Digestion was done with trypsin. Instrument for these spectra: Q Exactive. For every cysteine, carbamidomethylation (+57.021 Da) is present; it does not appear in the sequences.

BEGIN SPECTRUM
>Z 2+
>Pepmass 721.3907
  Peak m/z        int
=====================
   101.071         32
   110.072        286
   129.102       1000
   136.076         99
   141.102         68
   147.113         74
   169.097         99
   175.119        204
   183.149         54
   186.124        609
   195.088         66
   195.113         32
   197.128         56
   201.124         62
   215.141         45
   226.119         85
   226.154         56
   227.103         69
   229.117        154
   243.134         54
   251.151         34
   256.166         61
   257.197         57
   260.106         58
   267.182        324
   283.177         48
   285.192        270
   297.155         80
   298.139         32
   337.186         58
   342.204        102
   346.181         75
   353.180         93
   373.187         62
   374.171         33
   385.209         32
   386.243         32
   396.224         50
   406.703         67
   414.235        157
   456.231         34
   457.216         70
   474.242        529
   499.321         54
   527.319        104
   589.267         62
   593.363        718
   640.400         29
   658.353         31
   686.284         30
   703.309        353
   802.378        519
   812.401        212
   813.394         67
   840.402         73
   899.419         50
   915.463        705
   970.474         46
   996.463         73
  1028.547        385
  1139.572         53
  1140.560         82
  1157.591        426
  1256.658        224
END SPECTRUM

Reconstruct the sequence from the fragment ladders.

Precursor (2+) at m/z 721.3907: neutral mass 1440.767 Da.

y-ion ladder, read starting at the C-terminus, from H2O plus a proton (19.018):
y1 175.119: +156.101 = R
y3 346.181: +171.062 = possibly G + N
y4 474.242: +128.061 = Q
y5 589.267: +115.025 = D
y6 703.309: +114.042 = N
y7 802.378: +99.069 = V
y8 915.463: +113.085 = L/I
y9 1028.547: +113.084 = L/I
y10 1157.591: +129.044 = E
y11 1256.658: +99.067 = V
Final y -> MH+: 185.12 = possibly G + K

The b ions, taken from the N-terminus, build up from a proton (1.007):
b2 186.124: +185.117 = possibly G + K
b3 285.192: +99.068 = V
b4 414.235: +129.043 = E
b5 527.319: +113.084 = L/I
b6 640.400: +113.081 = L/I

Result: [gap 185.117]VELLVNDQ[gap 171.062]R, incomplete where a mass is shown. Any L could be I.

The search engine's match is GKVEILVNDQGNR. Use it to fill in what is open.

GK weighs 185.116, for the gap of 185.117.
GN weighs 171.064, for the gap of 171.062.
Its calculated mass is 1440.768 Da, and the precursor gives 1440.767.

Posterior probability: 0.99
Fragment annotation: 915.463 y8, 186.124 b2, 474.242 y4, 802.378 y7, 1157.591 y10, 1028.547 y9, 703.309 y6, 267.182 b3-H2O, 285.192 b3, 1256.658 y11, 175.119 y1, 414.235 b4, 229.117 internal VE, 527.319 b5, 342.204 internal VEI, 169.097 b2-NH3, 1140.560 y10-NH3, 346.181 y3, 457.216 y4-NH3, 589.267 y5, 201.124 internal VE-CO, 257.197 a3, 243.134 internal EI, 499.321 a5, 1139.572 y10-H2O, 396.224 b4-H2O, 215.141 internal EI-CO, 456.231 y4-H2O, 101.071 Imm-Q, 686.284 y6-NH3, 640.400 b6